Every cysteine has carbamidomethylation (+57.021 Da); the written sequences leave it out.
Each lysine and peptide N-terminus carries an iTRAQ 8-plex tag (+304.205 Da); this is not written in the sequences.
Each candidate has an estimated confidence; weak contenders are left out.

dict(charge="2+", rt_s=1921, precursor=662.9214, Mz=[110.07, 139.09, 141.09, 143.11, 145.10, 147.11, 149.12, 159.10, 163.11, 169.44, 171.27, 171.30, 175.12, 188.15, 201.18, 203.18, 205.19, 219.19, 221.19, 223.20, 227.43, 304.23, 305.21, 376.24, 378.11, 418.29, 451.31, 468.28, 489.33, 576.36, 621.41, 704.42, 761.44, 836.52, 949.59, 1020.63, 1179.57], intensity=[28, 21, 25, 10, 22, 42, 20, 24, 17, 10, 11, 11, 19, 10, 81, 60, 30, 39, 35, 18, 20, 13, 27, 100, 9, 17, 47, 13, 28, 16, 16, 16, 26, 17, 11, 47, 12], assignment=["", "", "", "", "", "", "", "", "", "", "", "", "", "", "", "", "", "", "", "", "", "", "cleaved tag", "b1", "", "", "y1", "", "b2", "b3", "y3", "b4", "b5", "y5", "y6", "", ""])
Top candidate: ALSQGLK
Estimated confidence: 90%
Could also be: AISQGLK - 10%
The I/L forms fit the peaks equally well.
Theoretical neutral mass: 1323.8336 Da
Error: -4.0 ppm

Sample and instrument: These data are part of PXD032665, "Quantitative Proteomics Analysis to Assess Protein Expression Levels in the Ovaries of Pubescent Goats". Sample organism: Capra hircus. Sample details: strain: Anhui white goat; material: ovary; itraq mix: prepubertal and pubertal ovaries. Digestion enzyme: trypsin. Note that the instrument was Q Exactive HF.